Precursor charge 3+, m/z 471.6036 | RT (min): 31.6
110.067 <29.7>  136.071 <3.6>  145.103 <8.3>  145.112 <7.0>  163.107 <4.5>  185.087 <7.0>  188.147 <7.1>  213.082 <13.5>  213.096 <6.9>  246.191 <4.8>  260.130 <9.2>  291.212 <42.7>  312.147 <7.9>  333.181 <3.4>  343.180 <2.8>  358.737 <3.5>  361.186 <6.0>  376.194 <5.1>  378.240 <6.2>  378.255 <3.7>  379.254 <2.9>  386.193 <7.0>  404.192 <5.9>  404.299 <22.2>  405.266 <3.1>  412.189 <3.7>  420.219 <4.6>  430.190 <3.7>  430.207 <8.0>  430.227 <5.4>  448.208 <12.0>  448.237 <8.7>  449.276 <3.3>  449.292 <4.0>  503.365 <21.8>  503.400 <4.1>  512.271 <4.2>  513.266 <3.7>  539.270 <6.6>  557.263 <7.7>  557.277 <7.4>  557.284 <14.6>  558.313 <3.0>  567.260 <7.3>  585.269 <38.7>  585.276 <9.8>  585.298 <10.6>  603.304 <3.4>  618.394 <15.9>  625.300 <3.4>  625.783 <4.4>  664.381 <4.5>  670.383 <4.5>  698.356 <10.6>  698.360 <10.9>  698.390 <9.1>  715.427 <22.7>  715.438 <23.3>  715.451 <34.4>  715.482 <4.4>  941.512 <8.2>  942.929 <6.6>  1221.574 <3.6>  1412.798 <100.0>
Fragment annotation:
- y1, 291.21
- b2-H2O, 343.18
- b2, 361.19
- y2, 404.30
- a3, 420.22
- b3-H2O, 430.21
- b3, 448.21
- y3, 503.37
- a4, 557.28
- b4-H2O, 567.26
- b4, 585.28
- y4, 618.39
- b5, 698.36
- y5, 715.45
- precursor, 1412.80
ID: [iTRAQ4plex]-DTSHIPDVLK[iTRAQ4plex] (confidence 99%)
Modifications: an iTRAQ 4-plex tag on the N-terminus and an iTRAQ 4-plex tag on K10; Chemical formula: C57[13C]6H105N15[15N]2O19; Backbone bonds with an ion: 8 of 9; Organism: Arabidopsis thaliana; Precursor neutral mass: 1411.789 Da

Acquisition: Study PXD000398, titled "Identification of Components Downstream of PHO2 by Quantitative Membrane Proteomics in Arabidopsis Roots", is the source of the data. Source organism: Arabidopsis thaliana. Root membrane proteins were digested with trypsin, labelled with iTRAQ 4-plex and fractionated by SCX. LC-MS/MS ran on a Waters Q-TOF Premier (replicate 1) or an AB SCIEX TripleTOF 5600 (replicates 2 and 3). The digesting enzyme was trypsin. MS/MS acquired on TripleTOF 5600.